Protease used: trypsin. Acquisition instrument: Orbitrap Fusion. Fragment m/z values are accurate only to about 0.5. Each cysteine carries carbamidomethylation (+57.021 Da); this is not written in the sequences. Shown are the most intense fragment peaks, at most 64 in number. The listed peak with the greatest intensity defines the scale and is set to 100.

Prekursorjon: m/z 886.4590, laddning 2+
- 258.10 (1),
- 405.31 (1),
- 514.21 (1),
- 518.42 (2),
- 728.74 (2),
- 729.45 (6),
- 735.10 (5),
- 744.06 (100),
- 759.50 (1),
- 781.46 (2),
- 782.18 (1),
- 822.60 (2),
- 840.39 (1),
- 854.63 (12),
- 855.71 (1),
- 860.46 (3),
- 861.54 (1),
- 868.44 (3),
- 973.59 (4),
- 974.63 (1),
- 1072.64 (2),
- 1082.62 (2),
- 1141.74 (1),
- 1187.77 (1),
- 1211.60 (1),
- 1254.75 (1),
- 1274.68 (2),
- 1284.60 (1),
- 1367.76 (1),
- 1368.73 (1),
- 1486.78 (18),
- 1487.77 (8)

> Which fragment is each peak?
ion	m/z
y13^2	744.06
y13	1486.78
y13+i	1487.77
y13-H2O^2	735.10
y8	973.59
y7	860.46
y9	1072.64
b12	1367.76
y7+i	861.54
b12+i	1368.73
y8+i	974.63
y6	759.50

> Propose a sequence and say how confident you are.
1. WVPDSDVITQIIEEK (99%)

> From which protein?
GST N-terminal domain-containing protein (KP509_22G075700, A0A8T2S6J9), residues 149 to 163.

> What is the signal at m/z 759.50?
m/z 759.50 is due to y6, that is, the last 6 residues (QIIEEK), charge 1+.